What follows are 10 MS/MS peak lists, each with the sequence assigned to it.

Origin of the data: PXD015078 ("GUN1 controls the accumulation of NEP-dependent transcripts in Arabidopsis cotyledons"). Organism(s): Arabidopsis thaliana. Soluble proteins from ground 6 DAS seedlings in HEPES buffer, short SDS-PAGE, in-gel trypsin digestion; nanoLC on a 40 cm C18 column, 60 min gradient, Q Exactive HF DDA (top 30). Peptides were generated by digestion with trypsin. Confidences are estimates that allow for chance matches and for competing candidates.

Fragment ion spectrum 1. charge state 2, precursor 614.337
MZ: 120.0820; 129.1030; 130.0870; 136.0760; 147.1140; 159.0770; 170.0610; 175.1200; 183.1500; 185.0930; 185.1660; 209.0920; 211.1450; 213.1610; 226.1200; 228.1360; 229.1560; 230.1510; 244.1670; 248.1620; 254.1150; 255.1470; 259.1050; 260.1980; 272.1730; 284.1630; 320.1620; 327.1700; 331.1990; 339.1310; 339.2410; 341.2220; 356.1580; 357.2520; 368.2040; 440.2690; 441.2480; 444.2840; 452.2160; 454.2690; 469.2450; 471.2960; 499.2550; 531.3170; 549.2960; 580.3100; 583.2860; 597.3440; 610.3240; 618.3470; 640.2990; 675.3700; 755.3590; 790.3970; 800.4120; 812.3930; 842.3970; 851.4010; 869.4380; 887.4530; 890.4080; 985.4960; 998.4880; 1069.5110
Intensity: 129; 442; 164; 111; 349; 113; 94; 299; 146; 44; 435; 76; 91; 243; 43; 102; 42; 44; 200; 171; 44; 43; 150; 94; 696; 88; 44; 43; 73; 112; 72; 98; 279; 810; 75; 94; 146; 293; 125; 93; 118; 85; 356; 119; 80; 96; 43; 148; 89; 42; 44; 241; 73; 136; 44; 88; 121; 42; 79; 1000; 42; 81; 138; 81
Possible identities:
  LVQPDGSSPVTK (confidence 99%)
Fragment annotation: 147.1140 -> y1, 248.1620 -> y2, 444.2840 -> y4, 531.3170 -> y5, 618.3470 -> y6, 675.3700 -> y7, 790.3970 -> y8, 887.4530 -> y9, 213.1610 -> b2, 341.2220 -> b3, 610.3240 -> b6, 129.1030 -> y1-H2O, 130.0870 -> y1-NH3, 230.1510 -> y2-H2O, 869.4380 -> y9-H2O, 998.4880 -> y10-NH3, 499.2550 -> y10-H2O^2, 185.1660 -> a2, 284.1630 -> internal SPV

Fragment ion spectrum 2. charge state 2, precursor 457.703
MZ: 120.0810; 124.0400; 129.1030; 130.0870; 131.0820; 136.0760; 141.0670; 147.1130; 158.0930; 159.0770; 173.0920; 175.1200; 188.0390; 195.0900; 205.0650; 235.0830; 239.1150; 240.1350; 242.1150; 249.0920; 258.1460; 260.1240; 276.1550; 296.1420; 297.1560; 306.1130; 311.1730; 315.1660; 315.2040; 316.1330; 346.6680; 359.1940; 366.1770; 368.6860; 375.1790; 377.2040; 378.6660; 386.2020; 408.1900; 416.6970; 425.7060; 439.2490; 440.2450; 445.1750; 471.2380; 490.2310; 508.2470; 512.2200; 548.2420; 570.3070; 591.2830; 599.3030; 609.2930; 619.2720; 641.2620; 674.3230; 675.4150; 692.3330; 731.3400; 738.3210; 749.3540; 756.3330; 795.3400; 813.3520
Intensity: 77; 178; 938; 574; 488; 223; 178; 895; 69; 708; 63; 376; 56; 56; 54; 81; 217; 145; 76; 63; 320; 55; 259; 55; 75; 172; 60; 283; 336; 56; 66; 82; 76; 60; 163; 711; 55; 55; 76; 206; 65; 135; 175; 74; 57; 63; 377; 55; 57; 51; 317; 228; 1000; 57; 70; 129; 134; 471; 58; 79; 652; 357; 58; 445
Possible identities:
  TGM(ox)TMTEK (confidence 99%)
Fragment annotation: 147.1130 -> y1, 276.1550 -> y2, 377.2040 -> y3, 508.2470 -> y4, 609.2930 -> y5, 756.3330 -> y6, 378.6660 -> y6^2, 813.3520 -> y7, 159.0770 -> b2, 306.1130 -> b3, 129.1030 -> y1-H2O, 130.0870 -> y1-NH3, 258.1460 -> y2-H2O, 359.1940 -> y3-H2O, 490.2310 -> y4-H2O, 591.2830 -> y5-H2O, 296.1420 -> y5-H2O^2, 692.3330 -> y6-CH4SO, 738.3210 -> y6-H2O, 346.6680 -> y6-CH4SO^2, 749.3540 -> y7-CH4SO, 795.3400 -> y7-H2O, 141.0670 -> b2-H2O, 242.1150 -> b3-CH4SO, 131.0820 -> a2, 425.7060 -> prec-CH4SO^2, 205.0650 -> internal GM(ox), 249.0920 -> internal M(ox)T

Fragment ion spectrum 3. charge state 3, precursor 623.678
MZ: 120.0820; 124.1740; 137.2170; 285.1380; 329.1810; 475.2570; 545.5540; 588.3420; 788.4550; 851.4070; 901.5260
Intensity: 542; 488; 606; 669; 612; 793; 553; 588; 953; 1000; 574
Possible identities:
  FHPDTIASVLSLLEQAK (confidence 90%)
Fragment annotation: 475.2570 -> y4, 588.3420 -> y5, 788.4550 -> y7, 285.1380 -> b2, 851.4070 -> b8-H2O, 120.0820 -> immonium F

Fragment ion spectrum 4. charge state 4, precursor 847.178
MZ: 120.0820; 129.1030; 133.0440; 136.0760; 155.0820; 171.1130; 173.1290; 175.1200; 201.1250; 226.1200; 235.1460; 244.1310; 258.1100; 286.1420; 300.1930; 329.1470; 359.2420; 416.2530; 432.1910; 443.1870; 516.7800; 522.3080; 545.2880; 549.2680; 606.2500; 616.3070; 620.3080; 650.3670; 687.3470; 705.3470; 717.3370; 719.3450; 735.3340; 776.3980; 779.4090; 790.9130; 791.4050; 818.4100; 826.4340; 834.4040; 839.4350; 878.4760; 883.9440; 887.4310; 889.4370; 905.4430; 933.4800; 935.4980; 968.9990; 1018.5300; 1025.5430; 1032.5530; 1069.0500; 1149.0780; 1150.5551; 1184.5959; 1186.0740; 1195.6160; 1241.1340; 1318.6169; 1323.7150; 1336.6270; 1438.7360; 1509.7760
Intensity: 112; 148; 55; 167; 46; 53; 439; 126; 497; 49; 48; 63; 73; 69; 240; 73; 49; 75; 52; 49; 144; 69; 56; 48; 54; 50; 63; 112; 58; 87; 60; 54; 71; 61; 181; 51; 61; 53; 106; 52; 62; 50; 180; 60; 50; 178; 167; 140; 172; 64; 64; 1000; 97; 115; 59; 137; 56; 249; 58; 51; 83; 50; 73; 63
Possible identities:
  SIVYGGGAAEIAC(cam)SLAVDAAADKYPGVEQYAIR (confidence 99%)
Fragment annotation: 175.1200 -> y1, 359.2420 -> y3, 522.3080 -> y4, 650.3670 -> y5, 779.4090 -> y6, 878.4760 -> y7, 935.4980 -> y8, 1032.5530 -> y9, 516.7800 -> y9^2, 1195.6160 -> y10, 1323.7150 -> y11, 1438.7360 -> y12, 1509.7760 -> y13, 790.9130 -> y14^2, 826.4340 -> y15^2, 883.9440 -> y16^2, 933.4800 -> y17^2, 968.9990 -> y18^2, 1025.5430 -> y19^2, 1069.0500 -> y20^2, 1149.0780 -> y21^2, 1184.5959 -> y22^2, 1241.1340 -> y23^2, 201.1250 -> b2, 300.1930 -> b3, 776.3980 -> b9, 905.4430 -> b10, 1018.5300 -> b11, 1336.6270 -> b14, 616.3070 -> b7-H2O, 687.3470 -> b8-H2O, 887.4310 -> b10-H2O, 1318.6169 -> b14-H2O, 173.1290 -> a2, 155.0820 -> internal PG, 171.1130 -> internal AV, 244.1310 -> internal DK, 258.1100 -> internal EQ, 286.1420 -> internal AVD, 329.1470 -> internal GAAE, 432.1910 -> internal IAC(cam)S, 133.0440 -> immonium C(cam), 136.0760 -> immonium Y

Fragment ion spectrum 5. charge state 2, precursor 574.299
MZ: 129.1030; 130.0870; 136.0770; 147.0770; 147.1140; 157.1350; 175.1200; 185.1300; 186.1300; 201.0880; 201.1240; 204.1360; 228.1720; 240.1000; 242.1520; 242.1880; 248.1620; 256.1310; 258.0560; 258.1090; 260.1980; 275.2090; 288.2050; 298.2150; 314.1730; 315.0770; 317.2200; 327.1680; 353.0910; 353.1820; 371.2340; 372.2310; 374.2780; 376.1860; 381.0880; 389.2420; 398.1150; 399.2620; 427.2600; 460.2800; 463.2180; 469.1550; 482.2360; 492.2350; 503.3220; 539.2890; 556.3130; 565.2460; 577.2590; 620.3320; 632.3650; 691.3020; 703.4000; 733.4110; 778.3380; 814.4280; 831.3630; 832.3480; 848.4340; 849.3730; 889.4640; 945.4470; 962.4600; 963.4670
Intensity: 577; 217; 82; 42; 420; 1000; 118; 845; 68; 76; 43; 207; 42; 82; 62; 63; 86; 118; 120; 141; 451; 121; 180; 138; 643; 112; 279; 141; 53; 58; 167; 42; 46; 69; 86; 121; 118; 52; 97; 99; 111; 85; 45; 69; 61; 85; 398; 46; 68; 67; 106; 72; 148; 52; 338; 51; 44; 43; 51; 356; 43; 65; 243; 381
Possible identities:
  AIDDLKESEK (confidence 90%)
Fragment annotation: 147.1140 -> y1, 492.2350 -> y4, 620.3320 -> y5, 733.4110 -> y6, 848.4340 -> y7, 963.4670 -> y8, 482.2360 -> y8^2, 185.1300 -> b2, 129.1030 -> y1-H2O, 130.0870 -> y1-NH3, 945.4470 -> y8-H2O, 157.1350 -> a2, 371.2340 -> internal LKE
Apparently also in the isolation window: AILASNNSGDGK (2+), giving 204.1360 -> y2, 298.2150 -> b3, 376.1860 -> y4, 463.2180 -> y5, 577.2590 -> y6, 691.3020 -> y7, 778.3380 -> y8, 849.3730 -> y9, 962.4600 -> y10

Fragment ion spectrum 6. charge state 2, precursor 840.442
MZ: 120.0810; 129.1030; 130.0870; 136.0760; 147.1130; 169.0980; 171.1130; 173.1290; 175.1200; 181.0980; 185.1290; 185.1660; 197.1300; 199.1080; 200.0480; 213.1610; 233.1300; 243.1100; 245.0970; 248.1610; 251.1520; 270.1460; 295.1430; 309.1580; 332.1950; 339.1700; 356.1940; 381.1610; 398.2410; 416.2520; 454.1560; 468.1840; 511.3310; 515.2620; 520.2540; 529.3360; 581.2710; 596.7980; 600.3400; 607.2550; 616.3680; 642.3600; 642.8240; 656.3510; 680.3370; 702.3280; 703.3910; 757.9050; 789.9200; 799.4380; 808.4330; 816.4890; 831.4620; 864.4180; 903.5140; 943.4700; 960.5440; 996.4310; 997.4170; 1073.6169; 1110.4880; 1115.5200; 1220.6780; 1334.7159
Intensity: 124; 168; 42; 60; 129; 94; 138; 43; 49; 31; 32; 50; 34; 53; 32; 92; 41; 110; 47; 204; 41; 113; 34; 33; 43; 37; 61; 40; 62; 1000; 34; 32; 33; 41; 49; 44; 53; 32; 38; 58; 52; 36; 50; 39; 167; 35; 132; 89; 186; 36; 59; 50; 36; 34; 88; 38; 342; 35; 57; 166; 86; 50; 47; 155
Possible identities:
  TPM(ox)GGFLGSLSSLPATK (confidence 99%)
Fragment annotation: 147.1130 -> y1, 248.1610 -> y2, 416.2520 -> y4, 529.3360 -> y5, 616.3680 -> y6, 703.3910 -> y7, 816.4890 -> y8, 903.5140 -> y9, 960.5440 -> y10, 1073.6169 -> y11, 1220.6780 -> y12, 1334.7159 -> y14, 789.9200 -> y16^2, 199.1080 -> b2, 607.2550 -> b6, 129.1030 -> y1-H2O, 130.0870 -> y1-NH3, 398.2410 -> y4-H2O, 511.3310 -> y5-H2O, 181.0980 -> b2-H2O, 702.3280 -> b7-H2O, 171.1130 -> a2, 169.0980 -> internal PA, 245.0970 -> internal PM(ox), 270.1460 -> internal PAT, 120.0810 -> immonium F

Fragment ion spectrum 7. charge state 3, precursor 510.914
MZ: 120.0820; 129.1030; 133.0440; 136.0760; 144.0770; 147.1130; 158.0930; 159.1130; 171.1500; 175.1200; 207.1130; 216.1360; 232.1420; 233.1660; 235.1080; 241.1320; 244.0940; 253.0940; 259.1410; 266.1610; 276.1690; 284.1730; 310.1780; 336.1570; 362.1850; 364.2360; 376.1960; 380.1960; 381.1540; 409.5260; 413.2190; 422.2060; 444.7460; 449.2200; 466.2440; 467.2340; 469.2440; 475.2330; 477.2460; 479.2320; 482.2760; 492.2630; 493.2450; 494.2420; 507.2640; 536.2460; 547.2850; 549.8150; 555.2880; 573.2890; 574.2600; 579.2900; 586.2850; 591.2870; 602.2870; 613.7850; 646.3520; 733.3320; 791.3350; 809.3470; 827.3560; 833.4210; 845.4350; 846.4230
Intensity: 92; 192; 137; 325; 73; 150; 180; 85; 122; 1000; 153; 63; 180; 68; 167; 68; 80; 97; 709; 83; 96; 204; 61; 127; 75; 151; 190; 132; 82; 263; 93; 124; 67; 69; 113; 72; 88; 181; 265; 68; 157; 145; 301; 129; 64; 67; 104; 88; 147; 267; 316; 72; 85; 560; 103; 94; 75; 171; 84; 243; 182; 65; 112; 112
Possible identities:
  EIHSSESGLNTSNR (confidence 99%)
Fragment annotation: 175.1200 -> y1, 376.1960 -> y3, 477.2460 -> y4, 591.2870 -> y5, 380.1960 -> b3, 467.2340 -> b4, 827.3560 -> b8, 158.0930 -> y1-NH3, 574.2600 -> y5-NH3, 362.1850 -> b3-H2O, 449.2200 -> b4-H2O, 536.2460 -> b5-H2O, 809.3470 -> b8-H2O

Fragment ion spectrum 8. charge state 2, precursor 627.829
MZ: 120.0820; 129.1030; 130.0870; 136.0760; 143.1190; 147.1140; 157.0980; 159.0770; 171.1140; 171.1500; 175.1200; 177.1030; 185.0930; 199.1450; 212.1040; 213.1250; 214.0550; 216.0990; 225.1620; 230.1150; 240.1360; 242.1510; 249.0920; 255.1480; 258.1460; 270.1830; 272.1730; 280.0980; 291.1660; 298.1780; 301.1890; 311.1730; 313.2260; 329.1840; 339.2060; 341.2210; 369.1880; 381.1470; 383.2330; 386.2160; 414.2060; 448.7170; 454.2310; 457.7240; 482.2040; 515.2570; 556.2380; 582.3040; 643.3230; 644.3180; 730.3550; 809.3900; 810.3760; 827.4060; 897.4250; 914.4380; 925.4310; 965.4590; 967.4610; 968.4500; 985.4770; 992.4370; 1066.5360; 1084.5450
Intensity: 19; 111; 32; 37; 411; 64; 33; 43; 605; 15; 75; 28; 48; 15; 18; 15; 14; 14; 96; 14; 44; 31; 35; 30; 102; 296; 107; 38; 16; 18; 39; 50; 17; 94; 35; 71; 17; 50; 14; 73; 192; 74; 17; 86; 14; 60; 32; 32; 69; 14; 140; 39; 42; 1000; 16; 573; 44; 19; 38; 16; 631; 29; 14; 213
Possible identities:
  AVVASPSQENPR (confidence 99%)
Fragment annotation: 175.1200 -> y1, 272.1730 -> y2, 386.2160 -> y3, 515.2570 -> y4, 643.3230 -> y5, 730.3550 -> y6, 827.4060 -> y7, 414.2060 -> y7^2, 914.4380 -> y8, 457.7240 -> y8^2, 985.4770 -> y9, 1084.5450 -> y10, 171.1140 -> b2, 270.1830 -> b3, 341.2210 -> b4, 255.1480 -> y2-NH3, 369.1880 -> y3-NH3, 809.3900 -> y7-H2O, 810.3760 -> y7-NH3, 448.7170 -> y8-H2O^2, 967.4610 -> y9-H2O, 968.4500 -> y9-NH3, 1066.5360 -> y10-H2O, 143.1190 -> a2, 313.2260 -> a4, 157.0980 -> internal SP-CO, 159.0770 -> internal AS, 171.1500 -> internal VV-CO, 185.0930 -> internal SP, 199.1450 -> internal VV, 212.1040 -> internal NP, 216.0990 -> internal SQ, 240.1360 -> internal VAS-H2O, 258.1460 -> internal VAS, 556.2380 -> internal PSQEN

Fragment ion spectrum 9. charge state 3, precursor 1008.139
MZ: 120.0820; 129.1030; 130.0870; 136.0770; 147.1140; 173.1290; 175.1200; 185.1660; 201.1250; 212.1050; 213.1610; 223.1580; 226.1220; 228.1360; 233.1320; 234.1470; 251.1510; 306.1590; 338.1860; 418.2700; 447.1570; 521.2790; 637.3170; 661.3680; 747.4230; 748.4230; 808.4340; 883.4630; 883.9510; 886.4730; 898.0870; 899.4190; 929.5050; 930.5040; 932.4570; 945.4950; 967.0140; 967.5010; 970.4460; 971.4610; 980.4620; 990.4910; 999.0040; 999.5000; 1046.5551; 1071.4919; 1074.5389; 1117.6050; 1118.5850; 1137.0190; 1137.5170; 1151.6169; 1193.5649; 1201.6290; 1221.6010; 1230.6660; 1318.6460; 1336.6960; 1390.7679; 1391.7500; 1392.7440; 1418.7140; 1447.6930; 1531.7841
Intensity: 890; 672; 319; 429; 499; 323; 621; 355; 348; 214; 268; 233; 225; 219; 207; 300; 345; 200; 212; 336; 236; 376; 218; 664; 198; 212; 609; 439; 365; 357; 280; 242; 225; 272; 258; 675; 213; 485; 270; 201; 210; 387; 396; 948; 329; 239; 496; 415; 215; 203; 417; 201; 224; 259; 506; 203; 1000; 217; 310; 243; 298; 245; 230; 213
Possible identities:
  ISMPAHLMYDGQDDNLFEHFSTVAQR (confidence 90%)
Fragment annotation: 175.1200 -> y1, 661.3680 -> y6, 808.4340 -> y7, 945.4950 -> y8, 1074.5389 -> y9, 1221.6010 -> y10, 1071.4919 -> y18^2, 1137.0190 -> y19^2, 970.4460 -> y25^3, 201.1250 -> b2, 637.3170 -> b6, 173.1290 -> a2, 306.1590 -> internal PAH, 120.0820 -> immonium F, 136.0770 -> immonium Y, 1137.5170 -> y19^2 13C

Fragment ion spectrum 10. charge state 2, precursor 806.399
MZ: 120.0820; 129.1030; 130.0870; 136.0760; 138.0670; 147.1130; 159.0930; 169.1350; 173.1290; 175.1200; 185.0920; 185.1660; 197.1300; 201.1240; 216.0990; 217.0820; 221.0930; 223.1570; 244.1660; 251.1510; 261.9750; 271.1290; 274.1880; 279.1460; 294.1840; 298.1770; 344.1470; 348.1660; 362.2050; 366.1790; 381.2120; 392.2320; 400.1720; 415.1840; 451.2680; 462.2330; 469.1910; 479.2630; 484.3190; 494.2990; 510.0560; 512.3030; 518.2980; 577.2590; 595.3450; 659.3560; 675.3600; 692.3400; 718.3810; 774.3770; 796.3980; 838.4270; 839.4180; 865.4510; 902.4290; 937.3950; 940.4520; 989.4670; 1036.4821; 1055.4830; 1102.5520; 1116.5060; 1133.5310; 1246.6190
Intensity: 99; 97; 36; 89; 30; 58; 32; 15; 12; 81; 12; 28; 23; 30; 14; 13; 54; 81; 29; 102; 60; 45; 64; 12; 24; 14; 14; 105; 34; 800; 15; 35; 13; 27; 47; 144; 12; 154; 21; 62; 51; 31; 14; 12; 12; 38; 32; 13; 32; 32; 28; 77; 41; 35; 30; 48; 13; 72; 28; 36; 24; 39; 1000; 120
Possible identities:
  DLHLPVTC(cam)VDASER (confidence 99%)
Fragment annotation: 175.1200 -> y1, 462.2330 -> y4, 577.2590 -> y5, 1036.4821 -> y9, 1133.5310 -> y10, 1246.6190 -> y11, 692.3400 -> y12^2, 366.1790 -> b3, 479.2630 -> b4, 1116.5060 -> y10-NH3, 348.1660 -> b3-H2O, 201.1240 -> a2, 451.2680 -> a4, 169.1350 -> internal PV-CO, 197.1300 -> internal PV, 217.0820 -> internal SE, 223.1570 -> internal LH-CO, 251.1510 -> internal LH, 298.1770 -> internal PVT